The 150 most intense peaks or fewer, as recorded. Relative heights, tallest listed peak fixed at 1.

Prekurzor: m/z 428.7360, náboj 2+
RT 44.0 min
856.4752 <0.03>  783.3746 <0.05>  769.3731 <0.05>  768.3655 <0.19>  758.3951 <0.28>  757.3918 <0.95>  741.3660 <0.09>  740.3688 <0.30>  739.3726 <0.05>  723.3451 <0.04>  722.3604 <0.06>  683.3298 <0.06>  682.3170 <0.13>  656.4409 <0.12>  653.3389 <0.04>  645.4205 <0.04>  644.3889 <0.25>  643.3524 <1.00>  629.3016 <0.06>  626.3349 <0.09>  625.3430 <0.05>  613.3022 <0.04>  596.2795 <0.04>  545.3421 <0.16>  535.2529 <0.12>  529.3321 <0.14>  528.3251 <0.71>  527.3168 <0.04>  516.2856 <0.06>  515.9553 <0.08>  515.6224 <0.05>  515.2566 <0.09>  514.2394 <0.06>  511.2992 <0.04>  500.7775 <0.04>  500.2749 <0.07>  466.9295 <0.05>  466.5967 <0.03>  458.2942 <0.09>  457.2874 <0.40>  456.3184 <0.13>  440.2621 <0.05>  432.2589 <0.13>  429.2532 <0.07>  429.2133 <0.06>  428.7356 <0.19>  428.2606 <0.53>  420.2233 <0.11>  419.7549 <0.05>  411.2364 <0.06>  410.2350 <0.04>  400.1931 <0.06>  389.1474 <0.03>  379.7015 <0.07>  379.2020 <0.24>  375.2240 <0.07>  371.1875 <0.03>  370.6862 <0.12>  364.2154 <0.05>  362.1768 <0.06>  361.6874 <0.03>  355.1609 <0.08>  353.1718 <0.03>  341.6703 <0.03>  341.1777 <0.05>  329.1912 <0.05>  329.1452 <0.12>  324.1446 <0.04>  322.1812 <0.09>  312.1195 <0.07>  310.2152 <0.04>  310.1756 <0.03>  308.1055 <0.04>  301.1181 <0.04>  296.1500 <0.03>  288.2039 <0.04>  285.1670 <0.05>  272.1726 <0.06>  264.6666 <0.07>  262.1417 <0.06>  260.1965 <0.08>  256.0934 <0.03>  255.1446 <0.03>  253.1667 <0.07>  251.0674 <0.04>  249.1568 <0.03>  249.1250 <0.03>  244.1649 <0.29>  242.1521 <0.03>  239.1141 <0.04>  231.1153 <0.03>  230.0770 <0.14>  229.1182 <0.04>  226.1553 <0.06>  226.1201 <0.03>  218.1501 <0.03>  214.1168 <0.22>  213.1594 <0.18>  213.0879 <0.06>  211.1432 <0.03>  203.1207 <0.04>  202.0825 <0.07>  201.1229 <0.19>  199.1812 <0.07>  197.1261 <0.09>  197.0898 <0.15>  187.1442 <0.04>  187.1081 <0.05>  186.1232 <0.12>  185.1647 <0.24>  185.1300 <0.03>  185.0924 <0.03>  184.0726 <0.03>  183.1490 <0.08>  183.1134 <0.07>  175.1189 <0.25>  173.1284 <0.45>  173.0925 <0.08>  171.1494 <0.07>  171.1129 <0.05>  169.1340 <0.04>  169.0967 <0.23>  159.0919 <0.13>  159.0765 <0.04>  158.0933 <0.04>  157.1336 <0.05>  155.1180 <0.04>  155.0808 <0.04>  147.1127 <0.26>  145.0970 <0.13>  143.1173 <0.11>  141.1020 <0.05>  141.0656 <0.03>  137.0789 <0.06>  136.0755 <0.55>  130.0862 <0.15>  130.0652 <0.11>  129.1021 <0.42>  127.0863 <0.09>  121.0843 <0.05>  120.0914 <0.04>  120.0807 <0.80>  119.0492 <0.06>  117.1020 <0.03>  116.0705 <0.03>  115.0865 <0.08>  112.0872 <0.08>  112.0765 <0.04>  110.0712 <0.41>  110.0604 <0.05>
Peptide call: VNDAGRPK [99%]
Theoretical neutral mass: 855.4563 Da | Explained intensity: 41% | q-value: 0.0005 | Observed mass: 855.457 Da | Specificity: one end was not made by the enzyme
Annotated peaks:
112.0872  immonium R-NH3
129.1021  y1-H2O
130.0862  y1-NH3
147.1127  y1
186.1232  a2
197.0898  b2-NH3
214.1168  b2
226.1553  y2-H2O
244.1649  y2
264.6666  y5 2+
285.1670  internal AGR
312.1195  b3-NH3
322.1812  y6 2+
329.1452  b3
370.6862  y7-NH3 2+
371.1875  y7-NH3 2+ 13C
379.2020  y7 2+
379.7015  y7 2+ 13C
400.1931  internal DAGR
420.2233  prec-NH3 2+
428.7356  prec 2+
440.2621  y4-NH3
457.2874  y4
458.2942  y4 13C
511.2992  y5-NH3
528.3251  y5
529.3321  y5 13C
596.2795  b6-NH3
613.3022  b6
625.3430  y6-H2O
643.3524  y6
740.3688  y7-NH3
741.3660  y7-NH3 13C
757.3918  y7
758.3951  y7 13C

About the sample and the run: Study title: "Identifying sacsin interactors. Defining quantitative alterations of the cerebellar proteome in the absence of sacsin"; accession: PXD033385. The study covers Homo sapiens and Mus musculus. Experimental condition: strain: C57BL/6; material: cerebellum; genotype: Sacs knockout; extract: whole tissue lysate (8 M urea); method: Orbitrap Exploris 480. The digestion used trypsin. Note that fragmentation was by HCD.